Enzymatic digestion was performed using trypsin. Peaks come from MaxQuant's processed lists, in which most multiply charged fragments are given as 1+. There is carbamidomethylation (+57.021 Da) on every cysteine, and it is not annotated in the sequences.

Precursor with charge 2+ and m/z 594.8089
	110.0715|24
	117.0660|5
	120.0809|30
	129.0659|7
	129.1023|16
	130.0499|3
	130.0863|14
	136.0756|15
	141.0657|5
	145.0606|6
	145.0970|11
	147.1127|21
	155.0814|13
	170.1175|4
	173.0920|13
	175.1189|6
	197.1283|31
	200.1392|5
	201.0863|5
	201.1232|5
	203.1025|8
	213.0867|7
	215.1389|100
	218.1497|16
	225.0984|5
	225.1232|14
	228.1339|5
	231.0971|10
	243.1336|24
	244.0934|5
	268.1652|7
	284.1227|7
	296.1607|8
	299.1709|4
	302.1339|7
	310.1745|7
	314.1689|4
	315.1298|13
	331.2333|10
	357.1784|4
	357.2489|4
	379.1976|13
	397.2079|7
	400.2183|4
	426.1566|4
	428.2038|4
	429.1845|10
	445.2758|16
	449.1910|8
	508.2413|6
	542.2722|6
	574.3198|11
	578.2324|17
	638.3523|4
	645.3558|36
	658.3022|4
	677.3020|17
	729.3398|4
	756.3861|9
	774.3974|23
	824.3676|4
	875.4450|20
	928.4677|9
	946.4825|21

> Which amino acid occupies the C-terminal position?
K (lysine).

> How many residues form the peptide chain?
Residue count: 11.

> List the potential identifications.
1. ELATEAENLAK (0.99)

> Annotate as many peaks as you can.
y1 at 147.11, y2 at 218.15, y3 at 331.23, y4 at 445.28, y5 at 574.32, y6 at 645.36, y7 at 774.40, y8 at 875.45, y9 at 946.48, b2 at 243.13, b3 at 314.17, y1-H2O at 129.10, y1-NH3 at 130.09, y2-H2O at 200.14, y2-NH3 at 201.12, y7-H2O at 756.39, y9-H2O at 928.47, b2-H2O at 225.12, b3-H2O at 296.16, b4-H2O at 397.21, a2 at 215.14, internal AT-CO at 145.10, internal AT-H2O at 155.08, internal AT at 173.09, internal EA at 201.09, internal TE-CO at 203.10, internal TE-H2O at 213.09, internal NL at 228.13, internal TE at 231.10, internal EN at 244.09, internal ATE-H2O at 284.12, internal NLA at 299.17, internal ATE at 302.13, internal AEN at 315.13, internal ENL at 357.18

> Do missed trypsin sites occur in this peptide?
No site was missed.